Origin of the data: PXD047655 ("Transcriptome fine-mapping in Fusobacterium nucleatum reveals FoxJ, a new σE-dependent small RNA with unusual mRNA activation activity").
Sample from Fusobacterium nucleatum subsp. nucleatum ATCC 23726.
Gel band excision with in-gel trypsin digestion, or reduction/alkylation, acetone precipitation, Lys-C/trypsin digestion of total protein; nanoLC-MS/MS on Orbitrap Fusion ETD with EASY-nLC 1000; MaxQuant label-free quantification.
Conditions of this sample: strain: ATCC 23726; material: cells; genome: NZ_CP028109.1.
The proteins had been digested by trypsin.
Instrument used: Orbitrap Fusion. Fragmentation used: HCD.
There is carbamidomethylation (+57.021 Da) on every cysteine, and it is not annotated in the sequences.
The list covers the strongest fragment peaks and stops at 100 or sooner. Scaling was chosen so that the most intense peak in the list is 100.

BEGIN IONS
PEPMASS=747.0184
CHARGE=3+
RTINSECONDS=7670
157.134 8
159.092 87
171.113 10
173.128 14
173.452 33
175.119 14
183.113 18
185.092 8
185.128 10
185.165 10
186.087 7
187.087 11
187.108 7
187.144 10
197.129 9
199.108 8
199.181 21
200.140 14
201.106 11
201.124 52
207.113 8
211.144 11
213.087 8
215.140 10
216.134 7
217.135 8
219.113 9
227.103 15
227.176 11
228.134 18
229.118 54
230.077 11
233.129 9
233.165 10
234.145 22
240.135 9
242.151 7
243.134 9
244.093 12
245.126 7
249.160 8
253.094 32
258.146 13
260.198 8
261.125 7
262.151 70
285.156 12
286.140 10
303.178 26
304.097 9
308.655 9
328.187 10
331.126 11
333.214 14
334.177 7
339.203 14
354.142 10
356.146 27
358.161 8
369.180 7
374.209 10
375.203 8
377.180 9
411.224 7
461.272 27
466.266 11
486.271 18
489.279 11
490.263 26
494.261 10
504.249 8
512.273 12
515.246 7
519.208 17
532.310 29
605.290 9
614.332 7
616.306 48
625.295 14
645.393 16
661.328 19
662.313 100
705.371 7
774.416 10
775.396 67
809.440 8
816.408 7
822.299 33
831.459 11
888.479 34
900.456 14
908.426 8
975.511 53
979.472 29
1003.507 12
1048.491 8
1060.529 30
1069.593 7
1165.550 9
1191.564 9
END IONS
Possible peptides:
- VEVTTPEEYMGDIIGDLN(+0.98)SR (confidence 99%)
Chemical formula: C95H151N23O37S; Monoisotopic mass: 2238.0362 Da; Error: -1.3 ppm; Explained intensity: 35%; Bonds covered: 13 of 19; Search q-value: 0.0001; Measured neutral mass: 2238.033 Da
Annotated peaks:
662.313	y6+
262.151	y2+
775.396	y7+
229.118	b2+
201.124	a2+
888.479	y8+
1060.529	y10+
356.146	internal PEE
490.263	y4+
519.208	internal PEEY
175.119	y1+
1003.507	y9+
512.273	b5-H2O+
286.140	internal GDI
328.187	b3+
377.180	y3+
1191.564	y11+
304.097	internal MGD
605.290	y5+
1048.491	b9+
245.126	y2-NH3+
411.224	b4-H2O+